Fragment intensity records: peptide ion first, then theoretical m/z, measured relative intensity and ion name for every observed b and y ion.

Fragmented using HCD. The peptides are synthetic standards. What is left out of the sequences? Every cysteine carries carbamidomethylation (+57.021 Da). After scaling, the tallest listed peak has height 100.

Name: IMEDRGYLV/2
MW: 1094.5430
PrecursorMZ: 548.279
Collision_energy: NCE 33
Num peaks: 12
118.0863 13 y(1)
231.1703 8 y(2)
245.1318 8 b(2)
374.1744 1 b(3)
607.3562 8 y(5)
645.3025 2 b(5)
702.3239 5 b(6)
722.3832 18 y(6)
851.4258 100 y(7)
865.3873 50 b(7)
978.4713 15 b(8)
982.4662 77 y(8)

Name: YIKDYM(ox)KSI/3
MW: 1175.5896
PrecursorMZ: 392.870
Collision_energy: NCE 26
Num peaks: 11
132.1019 24 y(1)
219.1339 8 y(2)
277.1547 7 b(2)
347.2289 13 y(3)
450.7284 100 y(7)(2+)
494.2643 7 y(4)
507.2704 80 y(8)(2+)
657.3276 8 y(5)
683.3399 6 b(5)
772.3546 26 y(6)
900.4495 6 y(7)

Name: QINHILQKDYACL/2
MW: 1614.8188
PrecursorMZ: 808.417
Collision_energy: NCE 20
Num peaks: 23
242.1499 12 b(2)
292.1326 97 y(2)
363.1697 28 y(3)
493.2518 22 b(4)
526.2330 18 y(4)
606.3358 48 b(5)
627.3355 16 b(10)(2+)
641.2599 12 y(5)
662.8541 36 b(11)(2+)
687.8453 36 y(11)(2+)
719.4199 25 b(6)
742.8694 100 b(12)(2+)
769.3549 22 y(6)
847.4785 31 b(7)
897.4135 23 y(7)
975.5734 22 b(8)
1010.4976 47 y(8)
1090.6003 19 b(9)
1123.5817 19 y(9)
1253.6637 22 b(10)
1260.6405 16 y(10)
1324.7008 30 b(11)
1374.6835 19 y(11)

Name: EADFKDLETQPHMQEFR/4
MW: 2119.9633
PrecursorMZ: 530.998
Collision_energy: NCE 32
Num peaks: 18
175.1190 13 y(1)
226.1186 3 y(3)(2+)
322.1874 27 y(2)
424.1976 32 y(6)(2+)
451.2299 6 y(3)
472.7240 100 y(7)(2+)
536.7533 3 y(8)(2+)
553.6033 14 y(13)(3+)
579.2885 18 y(4)
587.2771 23 y(9)(2+)
602.6262 7 y(14)(3+)
640.9685 8 y(15)(3+)
651.7984 11 y(10)(2+)
708.3405 3 y(11)(2+)
710.3290 42 y(5)
765.8539 12 y(12)(2+)
847.3879 19 y(6)
944.4407 65 y(7)

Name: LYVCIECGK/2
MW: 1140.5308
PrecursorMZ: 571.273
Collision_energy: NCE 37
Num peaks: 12
147.1128 11 y(1)
204.1343 20 y(2)
277.1547 70 b(2)
364.1649 100 y(3)
376.2231 4 b(3)
383.6648 7 y(6)(2+)
433.1989 1 y(7)(2+)
493.2075 57 y(4)
606.2916 46 y(5)
766.3222 92 y(6)
865.3906 77 y(7)
1028.4540 15 y(8)

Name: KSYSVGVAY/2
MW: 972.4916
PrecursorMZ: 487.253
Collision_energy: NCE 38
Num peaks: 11
182.0812 100 y(1)
216.1343 2 b(2)
253.1183 29 y(2)
311.6634 1 b(6)(2+)
379.1976 4 b(3)
409.2082 1 y(4)
466.2296 4 b(4)
565.2980 4 b(5)
622.3195 23 b(6)
721.3879 14 b(7)
792.4250 3 b(8)

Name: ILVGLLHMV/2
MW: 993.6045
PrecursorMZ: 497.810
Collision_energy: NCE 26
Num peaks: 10
118.0863 4 y(1)
227.1754 63 b(2)
326.2438 4 b(3)
384.7255 4 y(7)(2+)
386.1856 18 y(3)
499.2697 8 y(4)
612.3538 5 y(5)
669.3752 45 y(6)
768.4437 100 y(7)
881.5277 16 y(8)

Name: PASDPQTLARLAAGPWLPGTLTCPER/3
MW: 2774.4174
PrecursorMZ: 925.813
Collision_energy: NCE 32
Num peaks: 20
169.0972 41 b(2)
175.1190 33 y(1)
256.1292 16 b(3)
371.1561 44 b(4)
468.2089 6 b(5)
515.7529 23 y(9)(2+)
572.2950 7 y(10)(2+)
662.2927 8 y(5)
675.3622 9 b(14)(2+)
816.9283 12 b(16)(2+)
873.4703 8 b(17)(2+)
876.4244 11 y(7)
933.4459 14 y(8)
1030.4987 100 y(9)
1090.5858 9 y(20)(2+)
1143.5826 8 y(10)
1154.6151 9 y(21)(2+)
1203.1416 48 y(22)(2+)
1260.6550 8 y(23)(2+)
1304.1710 8 y(24)(2+)

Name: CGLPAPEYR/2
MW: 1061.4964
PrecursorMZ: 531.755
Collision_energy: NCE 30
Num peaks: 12
175.1190 10 y(1)
218.0594 44 b(2)
282.6425 3 y(4)(2+)
331.1435 40 b(3)
338.1823 6 y(2)
366.6874 7 y(6)(2+)
423.2294 1 y(7)(2+)
564.2776 15 y(4)
635.3148 6 y(5)
732.3675 100 y(6)
845.4516 4 y(7)
902.4730 4 y(8)

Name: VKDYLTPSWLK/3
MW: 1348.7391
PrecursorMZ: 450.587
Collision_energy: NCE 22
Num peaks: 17
147.1128 2 y(1)
228.1707 1 b(2)
260.1969 1 y(2)
310.1761 2 b(5)(2+)
315.6841 54 y(5)(2+)
343.1976 2 b(3)
360.7000 19 b(6)(2+)
366.2080 8 y(6)(2+)
446.2762 2 y(3)
506.2609 3 b(4)
533.3082 7 y(4)
602.3240 3 b(10)(2+)
619.3450 20 b(5)
625.8426 2 y(10)(2+)
630.3610 100 y(5)
720.3926 9 b(6)
731.4086 9 y(6)

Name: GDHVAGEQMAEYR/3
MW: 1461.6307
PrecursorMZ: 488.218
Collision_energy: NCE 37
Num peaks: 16
175.1190 33 y(1)
310.1146 65 b(3)
333.6457 4 b(7)(2+)
338.1823 80 y(2)
397.6750 2 b(8)(2+)
409.1830 32 b(4)
463.1953 2 b(9)(2+)
467.2249 40 y(3)
480.2201 22 b(5)
492.2162 2 y(8)(2+)
537.2416 22 b(6)
538.2620 100 y(4)
666.2842 27 b(7)
669.3025 44 y(5)
794.3428 15 b(8)
797.3610 5 y(6)

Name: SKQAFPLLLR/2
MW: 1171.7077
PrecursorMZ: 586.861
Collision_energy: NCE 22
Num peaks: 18
175.1190 7 y(1)
216.1343 88 b(2)
288.2030 8 y(2)
306.2156 2 y(5)(2+)
344.1928 34 b(3)
401.2871 2 y(3)
415.2299 26 b(4)
479.2976 15 y(8)(2+)
514.3712 1 y(4)
543.3452 8 y(9)(2+)
562.2984 50 b(5)
611.4239 91 y(5)
659.3511 2 b(6)
758.4923 43 y(6)
829.5294 67 y(7)
885.5193 3 b(8)
957.5880 100 y(8)
998.6033 4 b(9)

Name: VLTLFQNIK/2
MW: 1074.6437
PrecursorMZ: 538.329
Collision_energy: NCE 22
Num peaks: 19
147.1128 3 y(1)
213.1598 48 b(2)
260.1969 1 y(2)
314.2074 15 b(3)
325.1870 1 y(5)(2+)
374.2398 3 y(3)
381.7291 1 y(6)(2+)
427.2915 3 b(4)
432.2529 17 y(7)(2+)
488.7949 6 y(8)(2+)
502.2984 7 y(4)
574.3599 2 b(5)
649.3668 39 y(5)
702.4185 1 b(6)
762.4509 21 y(6)
816.4614 1 b(7)
863.4985 100 y(7)
929.5455 2 b(8)
976.5826 6 y(8)

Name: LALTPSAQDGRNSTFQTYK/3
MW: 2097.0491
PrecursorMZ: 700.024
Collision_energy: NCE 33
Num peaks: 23
147.1128 14 y(1)
185.1284 45 b(2)
298.2125 14 b(3)
310.1761 14 y(2)
399.2602 9 b(4)
411.2238 12 y(3)
539.2824 4 y(4)
601.3016 13 y(10)(2+)
686.3508 4 y(5)
722.8444 4 y(12)(2+)
758.3630 13 y(13)(2+)
787.3985 2 y(6)
801.8790 19 y(14)(2+)
844.4235 2 b(16)(2+)
850.4053 100 y(15)(2+)
874.4305 2 y(7)
900.9292 27 y(16)(2+)
957.4713 14 y(17)(2+)
988.4734 2 y(8)
992.9898 5 y(18)(2+)
1201.5961 9 y(10)
1316.6229 4 y(11)
1444.6815 2 y(12)